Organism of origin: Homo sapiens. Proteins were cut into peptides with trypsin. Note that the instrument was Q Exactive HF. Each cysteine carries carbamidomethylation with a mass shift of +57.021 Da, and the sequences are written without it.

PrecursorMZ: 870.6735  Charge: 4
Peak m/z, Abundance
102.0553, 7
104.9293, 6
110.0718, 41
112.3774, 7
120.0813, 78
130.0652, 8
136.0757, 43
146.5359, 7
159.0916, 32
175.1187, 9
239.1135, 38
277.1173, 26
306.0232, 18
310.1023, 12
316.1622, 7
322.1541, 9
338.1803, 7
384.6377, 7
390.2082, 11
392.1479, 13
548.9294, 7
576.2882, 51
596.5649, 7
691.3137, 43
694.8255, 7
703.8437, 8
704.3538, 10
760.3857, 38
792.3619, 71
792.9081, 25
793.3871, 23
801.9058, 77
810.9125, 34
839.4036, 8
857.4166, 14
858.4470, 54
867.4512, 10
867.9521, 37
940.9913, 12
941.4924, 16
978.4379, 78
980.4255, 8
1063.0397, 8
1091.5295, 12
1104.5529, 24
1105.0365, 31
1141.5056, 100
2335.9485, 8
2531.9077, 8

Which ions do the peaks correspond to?
175.12 y(1)+ +R, 390.21 y(3)+ +NT, 576.29 y(4)+ +W, 691.31 y(5)+ +D, 792.36 y(6)+ +T, 978.44 y(7)+ +W, 1141.51 y(8)+ +Y, 239.11 b(2)+ +HT, 338.18 b(3)+ +V, 857.42 b(8)+, 1091.53 b(10)+ +PH, 703.84 b(13)++ +PFA, 760.39 b(14)++ +I, 810.91 b(15)++ +T, 867.45 b(16)++ +I, 940.99 b(17)++ +F, 839.40 b(8)-H2O+, 801.91 b(15)-H2O++, 858.45 b(16)-H2O++, 1104.55 b(20)-H2O++, 277.12 internal FE, 316.16 internal PFA, 392.15 internal FED, 102.06 imm E, 110.07 imm H, 120.08 imm F, 136.08 imm Y, 159.09 imm W, 941.49 b(17)++ isotope

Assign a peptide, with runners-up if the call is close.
{"HTVYDGALPHPFAITIFEDTIYWTDWNTR": 0.99}

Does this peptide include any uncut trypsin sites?
It has none.

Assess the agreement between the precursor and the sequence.
The computed m/z is 870.6728; the error is therefore +0.8 ppm.

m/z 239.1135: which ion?
m/z 239.1135 is labelled b(2)+, which refers to the first 2 residues (HT), charge 1+.

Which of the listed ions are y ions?
y1, y3, y4, y5, y6, y7 and y8.